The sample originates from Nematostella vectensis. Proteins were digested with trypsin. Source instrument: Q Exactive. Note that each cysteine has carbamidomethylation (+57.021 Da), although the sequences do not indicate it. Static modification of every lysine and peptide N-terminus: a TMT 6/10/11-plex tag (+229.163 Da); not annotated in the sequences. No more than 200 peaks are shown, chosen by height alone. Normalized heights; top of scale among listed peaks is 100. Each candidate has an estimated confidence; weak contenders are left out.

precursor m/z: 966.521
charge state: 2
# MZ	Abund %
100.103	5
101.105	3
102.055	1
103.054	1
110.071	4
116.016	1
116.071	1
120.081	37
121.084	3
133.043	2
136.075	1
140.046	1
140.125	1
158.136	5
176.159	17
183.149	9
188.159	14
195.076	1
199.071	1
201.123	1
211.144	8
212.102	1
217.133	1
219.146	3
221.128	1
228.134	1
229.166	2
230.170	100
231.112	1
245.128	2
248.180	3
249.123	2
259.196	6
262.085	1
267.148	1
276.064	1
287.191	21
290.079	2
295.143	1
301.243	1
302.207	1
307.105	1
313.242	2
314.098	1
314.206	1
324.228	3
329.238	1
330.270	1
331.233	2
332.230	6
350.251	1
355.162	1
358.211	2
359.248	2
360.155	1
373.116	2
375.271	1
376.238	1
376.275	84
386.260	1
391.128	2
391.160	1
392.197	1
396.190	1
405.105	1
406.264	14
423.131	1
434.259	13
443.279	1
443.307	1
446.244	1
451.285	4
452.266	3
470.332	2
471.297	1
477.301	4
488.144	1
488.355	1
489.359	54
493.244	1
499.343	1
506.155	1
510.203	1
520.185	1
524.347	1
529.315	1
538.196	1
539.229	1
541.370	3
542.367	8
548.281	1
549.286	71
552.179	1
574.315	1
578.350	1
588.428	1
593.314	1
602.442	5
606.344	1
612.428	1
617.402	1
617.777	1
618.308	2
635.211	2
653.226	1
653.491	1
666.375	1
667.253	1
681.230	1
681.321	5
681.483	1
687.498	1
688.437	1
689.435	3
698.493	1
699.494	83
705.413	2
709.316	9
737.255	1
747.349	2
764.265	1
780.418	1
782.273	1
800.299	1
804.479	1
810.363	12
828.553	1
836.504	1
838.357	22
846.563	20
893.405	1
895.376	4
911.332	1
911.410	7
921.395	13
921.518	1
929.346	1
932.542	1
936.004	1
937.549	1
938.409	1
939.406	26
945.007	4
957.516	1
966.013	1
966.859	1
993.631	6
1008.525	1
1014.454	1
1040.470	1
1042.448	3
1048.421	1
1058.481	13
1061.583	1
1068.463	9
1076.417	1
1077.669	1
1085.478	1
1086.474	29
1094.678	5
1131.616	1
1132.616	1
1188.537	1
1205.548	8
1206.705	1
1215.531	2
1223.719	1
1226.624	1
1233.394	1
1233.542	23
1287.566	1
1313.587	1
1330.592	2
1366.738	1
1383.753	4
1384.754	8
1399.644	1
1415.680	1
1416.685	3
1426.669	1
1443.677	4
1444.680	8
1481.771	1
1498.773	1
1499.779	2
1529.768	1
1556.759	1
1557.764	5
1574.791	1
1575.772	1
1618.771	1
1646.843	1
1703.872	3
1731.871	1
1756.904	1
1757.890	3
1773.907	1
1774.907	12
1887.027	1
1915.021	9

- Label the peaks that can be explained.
  y1 at 376.275; y2 at 489.359; y3 at 602.442; y4 at 699.494; y5 at 846.563; y6 at 993.631; y7 at 1094.678; y8 at 1223.719; y9 at 1383.753; y10 at 1498.773; b1 at 287.191; b2 at 434.259; b3 at 549.286; b4 at 709.316; b5 at 838.357; b6 at 939.406; b7 at 1086.474; b8 at 1233.542; b9 at 1330.592; b10 at 1443.677; b11 at 1556.759; y1-NH3 at 359.248; y4-H2O at 681.483; b6-H2O at 921.395; b7-H2O at 1068.463; b8-H2O at 1215.531; a1 at 259.196; a2 at 406.264; a4 at 681.321; a5 at 810.363; a6 at 911.410; a7 at 1058.481; a8 at 1205.548; a10 at 1415.680; p-H2O 2+ at 957.516; int. PI-CO at 183.149; int. PI at 211.144; int. FP-CO at 217.133; int. TF-CO at 221.128; int. TF-H2O at 231.112; int. FP at 245.128; int. TF at 249.123; int. CE-CO at 262.085; int. FF-CO at 267.148; int. DC at 276.064; int. CE at 290.079; int. FF at 295.143; int. PIL at 324.228; int. FPI at 358.211; int. CET-H2O at 373.116; int. CET at 391.128; int. FFP at 392.197; int. TFF at 396.190; int. DCE at 405.105; int. FDC at 423.131; int. FPIL at 471.297; int. TFFP at 493.244; int. DCET at 506.155; int. CETF at 538.196; Imm-E at 102.055; Imm-F at 120.081; Imm-C(cam) at 133.043; cleaved tag at 230.170; Imm-F isotope at 121.084

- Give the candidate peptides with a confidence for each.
  GFDCETFFPILK
ID confidence: 99%

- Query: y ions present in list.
  y1, y2, y3, y4, y5, y6, y7, y8, y9 and y10.